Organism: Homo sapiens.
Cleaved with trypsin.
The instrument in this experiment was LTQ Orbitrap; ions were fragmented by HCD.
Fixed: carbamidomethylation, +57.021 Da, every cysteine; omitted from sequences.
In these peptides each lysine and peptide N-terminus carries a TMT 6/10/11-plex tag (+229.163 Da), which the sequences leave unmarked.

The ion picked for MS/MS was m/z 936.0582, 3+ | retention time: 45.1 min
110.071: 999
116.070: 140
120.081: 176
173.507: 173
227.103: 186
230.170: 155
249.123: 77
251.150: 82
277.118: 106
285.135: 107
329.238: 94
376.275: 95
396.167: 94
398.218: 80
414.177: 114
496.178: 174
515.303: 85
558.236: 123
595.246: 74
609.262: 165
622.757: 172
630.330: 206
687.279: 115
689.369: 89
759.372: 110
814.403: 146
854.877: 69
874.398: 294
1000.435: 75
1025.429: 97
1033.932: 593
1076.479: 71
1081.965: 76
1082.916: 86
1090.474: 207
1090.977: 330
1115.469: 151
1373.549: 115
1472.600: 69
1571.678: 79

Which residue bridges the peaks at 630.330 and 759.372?
They sit 129.042 apart, and that matches glutamate (E) (residue mass 129.043).

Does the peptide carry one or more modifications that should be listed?
Yes, list phosphorylation on S8.

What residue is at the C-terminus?
Proline (P).

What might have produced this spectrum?
1) VGEDEDGS[+79.9663]DEEVVHNEDIHFEP (prob. 99%)

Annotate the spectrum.
mz,ion
116.070,y1 +P
1000.435,y8
854.877,y14(2+)
329.238,b1 +V
515.303,b3 +GE
630.330,b4 +D
759.372,b5 +E
874.398,b6 +D
1082.916,b17(2+)
227.103,y2-18
1115.469,b9-98
1373.549,b11-98
1571.678,b13-98
1033.932,b17-98(2+)
1090.474,b18-98(2+)
249.123,int FE-28
251.150,int IH
277.118,int FE
285.135,int HF
396.167,int HFE-18
398.218,int IHF
414.177,int HFE
496.178,int HNED
110.071,immonium H
120.081,immonium F
230.170,intact tag
1090.977,b18-98(2+) isotope

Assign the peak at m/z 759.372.
The ion at m/z 759.372 is b5, corresponding to the first 5 residues (VGEDE), charge 1+.

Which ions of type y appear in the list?
y1, y8 and y14.

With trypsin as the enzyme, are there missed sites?
No.